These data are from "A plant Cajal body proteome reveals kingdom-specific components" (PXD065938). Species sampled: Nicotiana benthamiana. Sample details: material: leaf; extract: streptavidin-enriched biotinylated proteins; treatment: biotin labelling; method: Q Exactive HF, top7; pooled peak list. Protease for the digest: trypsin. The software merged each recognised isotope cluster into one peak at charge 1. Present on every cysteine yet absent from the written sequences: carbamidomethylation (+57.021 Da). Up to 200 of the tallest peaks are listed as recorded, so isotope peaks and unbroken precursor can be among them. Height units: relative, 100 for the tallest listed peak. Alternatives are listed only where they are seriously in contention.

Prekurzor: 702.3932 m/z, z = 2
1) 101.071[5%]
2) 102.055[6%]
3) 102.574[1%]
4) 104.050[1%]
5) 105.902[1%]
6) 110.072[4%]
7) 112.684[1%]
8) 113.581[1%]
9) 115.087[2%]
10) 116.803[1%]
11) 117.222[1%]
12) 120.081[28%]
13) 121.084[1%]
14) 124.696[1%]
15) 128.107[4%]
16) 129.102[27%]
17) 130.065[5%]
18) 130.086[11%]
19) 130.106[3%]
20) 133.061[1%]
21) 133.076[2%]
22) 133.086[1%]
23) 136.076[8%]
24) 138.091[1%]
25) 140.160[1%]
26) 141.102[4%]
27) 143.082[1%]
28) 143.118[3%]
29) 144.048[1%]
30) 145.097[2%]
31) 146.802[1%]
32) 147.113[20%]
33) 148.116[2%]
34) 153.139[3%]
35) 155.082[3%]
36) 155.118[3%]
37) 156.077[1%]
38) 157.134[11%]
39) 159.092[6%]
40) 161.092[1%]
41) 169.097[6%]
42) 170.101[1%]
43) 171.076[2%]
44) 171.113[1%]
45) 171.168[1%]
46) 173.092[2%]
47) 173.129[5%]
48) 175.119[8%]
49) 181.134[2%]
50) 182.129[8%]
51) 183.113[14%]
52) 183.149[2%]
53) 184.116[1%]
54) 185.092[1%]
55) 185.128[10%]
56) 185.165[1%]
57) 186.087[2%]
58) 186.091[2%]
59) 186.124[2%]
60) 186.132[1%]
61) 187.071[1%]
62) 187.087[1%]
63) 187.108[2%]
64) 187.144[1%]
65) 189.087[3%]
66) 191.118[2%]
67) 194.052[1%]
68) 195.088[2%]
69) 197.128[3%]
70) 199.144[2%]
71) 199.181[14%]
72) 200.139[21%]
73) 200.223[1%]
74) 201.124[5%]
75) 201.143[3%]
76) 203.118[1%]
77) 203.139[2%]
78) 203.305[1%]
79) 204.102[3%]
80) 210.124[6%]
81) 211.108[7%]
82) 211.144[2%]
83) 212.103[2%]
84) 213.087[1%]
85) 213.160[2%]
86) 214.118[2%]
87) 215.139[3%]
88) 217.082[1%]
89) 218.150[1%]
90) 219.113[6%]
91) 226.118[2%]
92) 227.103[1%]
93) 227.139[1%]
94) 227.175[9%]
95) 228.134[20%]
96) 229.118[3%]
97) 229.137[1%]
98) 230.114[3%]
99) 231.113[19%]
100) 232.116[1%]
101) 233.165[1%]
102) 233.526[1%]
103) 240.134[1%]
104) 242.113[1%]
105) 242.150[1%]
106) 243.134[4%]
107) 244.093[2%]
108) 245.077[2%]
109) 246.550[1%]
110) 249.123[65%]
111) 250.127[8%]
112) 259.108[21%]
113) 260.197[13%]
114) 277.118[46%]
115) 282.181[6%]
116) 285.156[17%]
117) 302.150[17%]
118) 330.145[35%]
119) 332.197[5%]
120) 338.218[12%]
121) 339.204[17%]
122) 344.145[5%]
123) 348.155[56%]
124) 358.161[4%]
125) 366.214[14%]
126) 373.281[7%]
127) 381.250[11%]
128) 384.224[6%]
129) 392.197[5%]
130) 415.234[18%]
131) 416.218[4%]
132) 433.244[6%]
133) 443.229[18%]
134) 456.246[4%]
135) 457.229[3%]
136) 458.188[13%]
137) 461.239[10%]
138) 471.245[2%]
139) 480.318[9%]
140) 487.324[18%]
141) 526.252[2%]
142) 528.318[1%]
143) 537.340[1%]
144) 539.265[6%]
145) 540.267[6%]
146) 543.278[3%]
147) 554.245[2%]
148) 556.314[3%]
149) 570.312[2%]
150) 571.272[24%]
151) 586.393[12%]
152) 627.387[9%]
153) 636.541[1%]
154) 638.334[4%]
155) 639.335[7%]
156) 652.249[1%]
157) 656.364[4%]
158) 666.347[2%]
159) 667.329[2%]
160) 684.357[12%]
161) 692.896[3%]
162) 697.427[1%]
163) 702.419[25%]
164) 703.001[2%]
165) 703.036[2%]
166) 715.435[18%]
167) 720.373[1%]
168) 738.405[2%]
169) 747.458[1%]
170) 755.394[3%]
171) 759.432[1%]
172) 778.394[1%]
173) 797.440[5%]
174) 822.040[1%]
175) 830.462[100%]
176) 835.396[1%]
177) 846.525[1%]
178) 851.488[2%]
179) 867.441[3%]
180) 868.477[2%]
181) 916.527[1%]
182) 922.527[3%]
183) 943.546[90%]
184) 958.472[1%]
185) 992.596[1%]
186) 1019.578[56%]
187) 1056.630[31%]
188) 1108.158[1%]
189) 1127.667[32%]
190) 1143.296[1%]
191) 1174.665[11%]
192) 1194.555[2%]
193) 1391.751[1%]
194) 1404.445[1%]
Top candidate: EFALIDEVNIIK
Estimated confidence: 0.99
Next best: none close
Formula: C65H106N14O20; Error: +0.8 ppm; Bonds covered: 10 of 11; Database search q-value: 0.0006; Neutral mass: 1402.772 Da; Order not shown by the fragments: E1-F2
Peaks accounted for: [(147.113, "y1 +K"), (260.197, "y2 +I"), (373.281, "y3 +I"), (487.324, "y4 +N"), (586.393, "y5 +V"), (715.435, "y6 +E"), (830.462, "y7 +D"), (943.546, "y8 +I"), (1056.630, "y9 +L"), (1127.667, "y10 +A"), (277.118, "b2 +EF"), (348.155, "b3 +A"), (461.239, "b4 +L"), (129.102, "y1-H2O"), (130.086, "y1-NH3"), (697.427, "y6-H2O"), (259.108, "b2-H2O"), (330.145, "b3-H2O"), (443.229, "b4-H2O"), (556.314, "b5-H2O"), (102.055, "a1"), (249.123, "a2"), (433.244, "a4"), (157.134, "int AL-CO"), (185.128, "int AL"), (186.124, "int VN-CO"), (191.118, "int FA-CO"), (199.181, "int LI-CO"), (200.139, "int NI-CO"), (201.124, "int ID-CO"), (214.118, "int VN"), (217.082, "int DE-CO"), (219.113, "int FA"), (227.175, "int LI"), (228.134, "int NI"), (229.118, "int ID"), (245.077, "int DE"), (332.197, "int FAL"), (344.145, "int DEV"), (358.161, "int IDE"), (456.246, "int EVNI"), (457.229, "int IDEV"), (458.188, "int DEVN"), (471.245, "int LIDE"), (120.081, "Imm-F"), (121.084, "Imm-F iso1"), (130.106, "y1-H2O iso1"), (148.116, "y1 iso1"), (201.143, "int NI-CO iso1"), (229.137, "int NI iso1"), (250.127, "a2 iso1")]